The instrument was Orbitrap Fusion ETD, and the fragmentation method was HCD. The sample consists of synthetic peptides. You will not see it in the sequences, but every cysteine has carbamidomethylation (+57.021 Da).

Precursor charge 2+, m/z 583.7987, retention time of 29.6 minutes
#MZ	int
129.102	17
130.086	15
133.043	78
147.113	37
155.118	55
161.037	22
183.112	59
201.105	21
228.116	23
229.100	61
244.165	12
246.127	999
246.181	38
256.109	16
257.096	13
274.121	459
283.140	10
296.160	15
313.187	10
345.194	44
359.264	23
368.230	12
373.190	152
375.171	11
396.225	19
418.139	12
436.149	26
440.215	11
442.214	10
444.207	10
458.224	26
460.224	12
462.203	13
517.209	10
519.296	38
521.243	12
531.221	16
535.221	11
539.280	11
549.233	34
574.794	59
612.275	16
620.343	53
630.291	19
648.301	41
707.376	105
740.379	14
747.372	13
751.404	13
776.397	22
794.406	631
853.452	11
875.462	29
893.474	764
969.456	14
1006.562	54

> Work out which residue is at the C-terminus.
Lysine (K).

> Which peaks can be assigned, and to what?
147.113 y1 +K
246.181 y2 +V
359.264 y3 +I
519.296 y4 +C
620.343 y5 +T
707.376 y6 +S
794.406 y7 +S
893.474 y8 +V
1006.562 y9 +L
274.121 b2 +CL
373.190 b3 +V
460.224 b4 +S
648.301 b6 +ST
129.102 y1-H2O
130.086 y1-NH3
776.397 y7-H2O
875.462 y8-H2O
256.109 b2-H2O
442.214 b4-H2O
630.291 b6-H2O
133.043 a1
246.127 a2
345.194 a3
574.794 p-H2O++
375.171 internal-TCI
436.149 internal-SSTC
462.203 internal-STCI

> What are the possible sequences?
CLVSSTCIVK 0.99

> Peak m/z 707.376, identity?
That peak, m/z 707.376, is y6: the last 6 residues (STCIVK), charge 1+.

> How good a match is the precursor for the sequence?
The theoretical m/z is 583.7990, which gives an error of -0.6 ppm.